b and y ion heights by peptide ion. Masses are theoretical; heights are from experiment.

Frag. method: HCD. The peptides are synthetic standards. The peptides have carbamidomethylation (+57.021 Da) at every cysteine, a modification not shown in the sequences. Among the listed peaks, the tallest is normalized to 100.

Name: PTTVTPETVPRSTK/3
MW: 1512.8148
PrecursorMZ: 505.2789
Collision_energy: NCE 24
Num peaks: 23
147.113 3 y(1)
199.108 31 b(2)
294.677 10 y(5)^2
300.155 5 b(3)
344.211 3 y(6)^2
394.735 7 y(7)^2
399.224 8 b(4)
500.271 17 b(5)
507.783 53 y(9)^2
558.306 50 y(10)^2
588.346 56 y(5)
597.324 1 b(6)
607.841 20 y(11)^2
658.364 100 y(12)^2
684.362 3 b(13)^2
687.415 6 y(6)
708.888 64 y(13)^2
726.367 7 b(7)
788.462 11 y(7)
827.415 7 b(8)
917.505 3 y(8)
1014.558 19 y(9)
1115.605 3 y(10)

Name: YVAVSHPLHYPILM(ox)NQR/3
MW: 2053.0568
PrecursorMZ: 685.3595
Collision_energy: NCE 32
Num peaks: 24
175.119 67 y(1)
263.139 74 b(2)
334.176 39 b(3)
417.220 7 y(3)
444.242 56 y(7)^2
502.769 16 b(9)^2
525.774 9 y(8)^2
564.256 11 y(4)
594.303 20 y(9)^2
657.336 14 b(6)
677.340 47 y(5)
699.372 34 y(11)^2
767.901 9 y(12)^2
790.424 16 y(6)
860.951 21 y(14)^2
867.472 12 b(8)
876.451 8 b(15)^2
887.477 100 y(7)
896.470 70 y(15)^2
946.004 10 y(16)^2
1004.531 27 b(9)
1050.540 26 y(8)
1187.599 12 y(9)
1397.736 18 y(11)

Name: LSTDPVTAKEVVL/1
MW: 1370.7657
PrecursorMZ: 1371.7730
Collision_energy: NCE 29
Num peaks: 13
417.198 6 b(4)
514.251 6 b(5)
587.376 21 y(5)
613.319 15 b(6)
658.413 9 y(6)
714.367 15 b(7)
759.461 13 y(7)
785.404 36 b(8)
913.499 17 b(9)
955.582 39 y(9)
1042.542 65 b(10)
1141.610 100 b(11)
1240.678 71 b(12)

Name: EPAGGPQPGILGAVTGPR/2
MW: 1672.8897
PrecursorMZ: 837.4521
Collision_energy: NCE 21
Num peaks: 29
175.119 2 y(1)
227.103 1 b(2)
272.172 3 y(2)
298.140 2 b(3)
329.193 14 y(3)
355.161 1 b(4)
412.183 5 b(5)
430.241 16 y(4)
519.309 3 y(11)^2
529.309 9 y(5)
600.346 4 y(6)
631.864 28 y(13)^2
637.294 14 b(7)
657.368 23 y(7)
660.375 13 y(14)^2
688.886 18 y(15)^2
724.404 16 y(16)^2
770.452 32 y(8)
772.931 6 y(17)^2
883.536 2 y(9)
904.452 3 b(10)
940.557 6 y(10)
1017.536 3 b(11)
1037.610 100 y(11)
1165.669 3 y(12)
1244.663 2 b(14)
1262.722 9 y(13)
1319.743 2 y(14)
1376.765 2 y(15)

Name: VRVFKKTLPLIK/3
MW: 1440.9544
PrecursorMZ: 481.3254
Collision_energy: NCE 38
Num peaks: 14
147.113 100 y(1)
187.144 13 y(3)^2
256.177 18 b(2)
260.197 27 y(2)
379.755 20 b(6)^2
430.279 11 b(7)^2
470.334 62 y(4)
486.821 24 b(8)^2
502.314 17 b(4)
535.348 17 b(9)^2
591.890 23 b(10)^2
630.409 66 b(5)
684.465 21 y(6)
972.635 19 b(8)

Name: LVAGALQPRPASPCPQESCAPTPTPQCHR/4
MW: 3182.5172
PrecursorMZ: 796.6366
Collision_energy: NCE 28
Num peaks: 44
175.119 13 y(1)
213.160 78 b(2)
284.197 8 b(3)
312.178 4 y(2)
341.218 3 b(4)
349.164 17 y(5)^2
412.255 8 b(5)
442.201 7 y(11)^3
448.214 38 y(7)^2
472.209 6 y(3)
498.738 3 y(8)^2
525.340 3 b(6)
547.264 30 y(9)^2
582.783 8 y(10)^2
589.263 3 y(15)^3
600.267 3 y(4)
653.398 5 b(7)
662.798 4 y(11)^2
697.320 41 y(5)
706.314 10 y(12)^2
709.882 3 b(14)^2
770.835 3 y(13)^2
798.368 4 y(6)
844.383 11 y(22)^3
883.391 34 y(15)^2
895.420 56 y(7)
924.764 5 y(24)^3
948.443 4 y(25)^3
967.450 22 y(26)^3
991.129 65 y(27)^3
996.468 10 y(8)
1011.933 6 y(17)^2
1024.152 5 y(28)^3
1055.449 3 y(18)^2
1093.521 100 y(9)
1094.536 57 b(21)^2
1161.674 2 b(12)
1164.558 14 y(10)
1266.070 9 y(22)^2
1324.589 9 y(11)
1330.100 3 y(23)^2
1411.620 9 y(12)
1540.663 4 y(13)
1765.774 3 y(15)

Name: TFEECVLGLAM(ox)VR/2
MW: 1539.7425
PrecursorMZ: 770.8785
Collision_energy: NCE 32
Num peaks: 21
175.119 24 y(1)
249.123 60 b(2)
274.187 7 y(2)
378.166 28 b(3)
421.223 13 y(3)
437.763 1 y(8)^2
492.260 34 y(4)
507.209 14 b(4)
517.778 1 y(9)^2
605.344 15 y(5)
662.365 100 y(6)
667.239 6 b(5)
766.308 4 b(6)
775.449 74 y(7)
874.518 23 y(8)
879.392 1 b(7)
936.413 1 b(8)
1034.549 23 y(9)
1163.591 15 y(10)
1292.634 14 y(11)
1439.702 1 y(12)

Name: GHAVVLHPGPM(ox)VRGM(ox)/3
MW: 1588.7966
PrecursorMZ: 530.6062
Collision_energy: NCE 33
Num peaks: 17
166.053 100 y(1)
195.088 57 b(2)
266.125 21 b(3)
357.706 8 b(7)^2
361.670 8 y(6)^2
365.193 29 b(4)
390.181 4 y(7)^2
438.707 68 y(8)^2
464.262 21 b(5)
507.236 7 y(9)^2
577.346 28 b(6)
698.365 17 y(13)^2
712.883 26 b(14)^2
714.405 12 b(7)
722.332 7 y(6)
779.354 11 y(7)
876.407 29 y(8)

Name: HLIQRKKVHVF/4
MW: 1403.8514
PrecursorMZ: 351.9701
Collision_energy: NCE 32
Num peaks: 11
166.086 97 y(1)
251.150 58 b(2)
265.155 12 y(2)
364.234 6 b(3)
380.909 100 b(9)^3
413.931 17 b(10)^3
452.796 11 b(7)^2
502.330 66 b(8)^2
521.319 9 y(8)^2
570.859 20 b(9)^2
1003.652 8 b(8)

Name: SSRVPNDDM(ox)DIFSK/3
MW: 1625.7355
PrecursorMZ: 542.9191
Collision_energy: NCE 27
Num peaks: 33
147.113 20 y(1)
175.071 8 b(2)
215.624 3 b(4)^2
234.145 50 y(2)
264.150 21 b(5)^2
321.172 20 b(6)^2
331.172 29 b(3)
378.683 54 y(6)^2
378.685 54 b(7)^2
381.213 70 y(3)
430.241 100 b(4)
436.197 54 y(7)^2
436.199 54 b(8)^2
493.710 10 y(8)^2
494.297 30 y(4)
509.717 9 b(9)^2
567.230 21 b(10)^2
599.258 35 y(10)^2
609.324 70 y(5)
623.772 5 b(11)^2
641.337 44 b(6)
648.792 3 y(11)^2
697.306 4 b(12)^2
726.843 20 y(12)^2
756.360 85 y(6)
756.363 85 b(7)
770.359 20 y(13)^2
871.387 53 y(7)
871.390 53 b(8)
986.414 28 y(8)
1100.456 12 y(9)
1133.453 13 b(10)
1246.537 4 b(11)

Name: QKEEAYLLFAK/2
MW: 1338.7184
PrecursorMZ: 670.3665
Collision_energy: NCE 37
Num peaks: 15
147.113 76 y(1)
218.150 90 y(2)
257.161 5 b(2)
365.218 100 y(3)
386.203 11 b(3)
478.302 49 y(4)
586.283 2 b(5)
591.386 23 y(5)
749.346 2 b(6)
754.450 21 y(6)
825.487 21 y(7)
862.430 6 b(7)
954.529 19 y(8)
975.515 3 b(8)
1083.572 26 y(9)

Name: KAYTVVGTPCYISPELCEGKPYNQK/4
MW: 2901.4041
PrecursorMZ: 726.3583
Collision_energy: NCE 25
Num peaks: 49
147.113 3 y(1)
200.139 1 b(2)
275.171 2 y(2)
331.697 1 b(6)^2
360.208 3 b(7)^2
363.203 2 b(3)
389.214 2 y(3)
389.216 2 y(6)^2
410.732 5 b(8)^2
417.727 1 y(7)^2
459.258 1 b(9)^2
464.250 2 b(4)
488.238 11 y(12)^3
517.249 6 y(13)^3
539.273 3 b(10)^2
554.943 1 y(14)^3
562.264 3 y(9)^2
563.319 12 b(5)
609.298 2 y(15)^3
618.806 5 y(10)^2
620.805 3 b(11)^2
649.330 16 y(5)
662.387 15 b(6)
662.641 1 y(16)^3
677.347 2 b(12)^2
683.327 3 y(11)^2
694.992 100 y(17)^3
719.409 14 b(7)
720.863 2 b(13)^2
728.675 3 y(18)^3
731.853 63 y(12)^2
775.369 84 y(13)^2
777.425 2 y(6)
820.456 44 b(8)
831.911 41 y(14)^2
833.911 1 b(15)^2
834.447 4 y(7)
913.443 31 y(15)^2
919.440 1 b(24)^3
963.489 3 y(8)
993.458 11 y(16)^2
1041.985 18 y(17)^2
1077.540 9 b(10)
1123.520 3 y(9)
1236.604 2 y(10)
1240.603 6 b(11)
1353.687 1 b(12)
1462.699 1 y(12)
1549.732 1 y(13)

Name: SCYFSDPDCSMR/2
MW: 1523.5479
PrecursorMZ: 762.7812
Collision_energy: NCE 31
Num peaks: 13
175.119 6 y(1)
248.070 52 b(2)
306.159 1 y(2)
393.191 3 y(3)
411.133 18 b(3)
553.222 21 y(4)
558.202 2 b(4)
668.249 2 y(5)
765.302 100 y(6)
880.329 12 y(7)
967.361 32 y(8)
1114.429 24 y(9)
1277.493 18 y(10)